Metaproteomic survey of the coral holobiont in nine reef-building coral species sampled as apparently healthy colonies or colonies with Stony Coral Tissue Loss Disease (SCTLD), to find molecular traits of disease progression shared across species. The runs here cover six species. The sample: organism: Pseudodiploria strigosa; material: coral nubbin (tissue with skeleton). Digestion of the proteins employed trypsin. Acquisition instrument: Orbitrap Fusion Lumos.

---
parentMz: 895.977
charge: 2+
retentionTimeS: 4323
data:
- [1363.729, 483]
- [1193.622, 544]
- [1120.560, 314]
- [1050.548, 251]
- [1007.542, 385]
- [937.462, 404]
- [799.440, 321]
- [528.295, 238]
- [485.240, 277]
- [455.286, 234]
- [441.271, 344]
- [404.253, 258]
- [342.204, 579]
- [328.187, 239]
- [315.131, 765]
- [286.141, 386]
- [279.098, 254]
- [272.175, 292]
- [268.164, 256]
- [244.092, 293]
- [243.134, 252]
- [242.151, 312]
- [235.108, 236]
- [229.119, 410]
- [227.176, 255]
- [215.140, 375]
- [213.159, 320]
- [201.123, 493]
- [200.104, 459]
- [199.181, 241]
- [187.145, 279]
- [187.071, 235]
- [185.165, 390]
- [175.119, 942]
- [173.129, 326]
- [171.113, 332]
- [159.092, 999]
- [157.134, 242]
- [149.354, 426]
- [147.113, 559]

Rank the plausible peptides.
AQDIGIWFDILDSVAK
ID confidence: 90%

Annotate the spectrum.
159.092: imm W, 315.131: b3, 342.204: int(DIL), 147.113: y1, 1193.622: y10, 201.123: y2-NH3, 1363.729: y12, 200.104: b2, 286.141: int(DIG), 1007.542: y9, 485.240: b5, 404.253: y4

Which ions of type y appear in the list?
y1, y4, y9, y10 and y12.